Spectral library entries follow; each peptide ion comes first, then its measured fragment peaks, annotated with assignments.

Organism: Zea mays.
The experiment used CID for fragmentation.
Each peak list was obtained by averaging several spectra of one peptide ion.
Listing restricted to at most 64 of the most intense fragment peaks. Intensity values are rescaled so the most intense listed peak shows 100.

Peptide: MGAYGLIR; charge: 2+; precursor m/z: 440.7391
189.0628	3	b2
221.0877	2	int. YG
260.0999	5	b3
265.1309	1	?
271.1710	1	y2-NH3
272.1774	2	?
274.1094	1	?
288.1974	5	y2
299.1631	1	?
306.1261	1	?
334.1599	2	?
349.1359	1	?
349.1578	1	?
350.1437	2	?
352.1896	2	?
361.6647	1	?
366.2366	1	?
380.2091	2	?
395.6973	1	?
401.2777	5	y3
404.1875	1	?
416.2176	1	?
421.2538	1	?
425.2298	1	?
427.2688	1	?
433.2335	2	?
434.2300	2	?
451.2536	4	?
452.1912	1	?
458.3004	30	y4
461.7794	1	?
462.2301	1	?
468.1921	2	?
479.2867	1	?
514.3086	1	?
514.3632	2	?
547.3032	3	?
547.3159	3	?
575.3632	1	?
585.3979	7	?
587.3211	1	?
604.3317	3	y5-NH3
619.3443	1	?
621.3657	29	y5
631.3521	2	?
657.3607	1	?
670.3791	1	?
675.3703	1	y6-NH3
682.4146	2	?
689.3921	1	?
692.3973	29	y6
694.4246	1	?
695.4088	1	?
709.3936	1	?
715.3857	2	?
716.3607	1	?
731.4115	2	?
732.3974	2	y7-NH3
749.4202	100	y7
759.4043	7	?
793.4366	2	?
811.4569	22	?
Assignment confidence: 99%

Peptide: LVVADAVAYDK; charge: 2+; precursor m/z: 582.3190
185.1601	3	a2
213.1550	9	b2
258.1038	3	int. ADA
262.1331	4	y2
312.2225	5	b3
329.1410	2	?
329.1750	4	?
350.1274	2	int. AYD
358.1721	3	?
383.1854	2	?
383.2559	2	b4
385.2012	2	int. VVAD
400.2134	2	?
421.1658	1	?
425.1959	19	y3
428.2065	11	?
428.2430	3	?
438.2250	1	?
449.1959	2	int. VAYD
457.2409	2	?
470.2541	1	?
475.2099	2	?
476.2306	3	y9++
482.2533	2	?
496.2317	31	y4
498.2848	2	b5
499.2784	3	?
527.2740	9	?
563.2739	2	?
569.3214	2	b6
591.2686	6	?
595.2990	15	y5
619.3009	2	?
626.3391	1	?
662.3371	1	?
666.3352	22	y6
690.3341	4	?
720.3719	2	?
751.3306	1	?
763.3487	1	y7-H2O
781.3609	43	y7
805.3602	3	?
834.3880	2	y8-H2O
852.3983	78	y8
933.4571	2	y9-H2O
934.4530	2	y9-H2O isotope
951.4658	100	y9
1050.5323	12	y10
1060.5133	2	?
Assignment confidence: 99%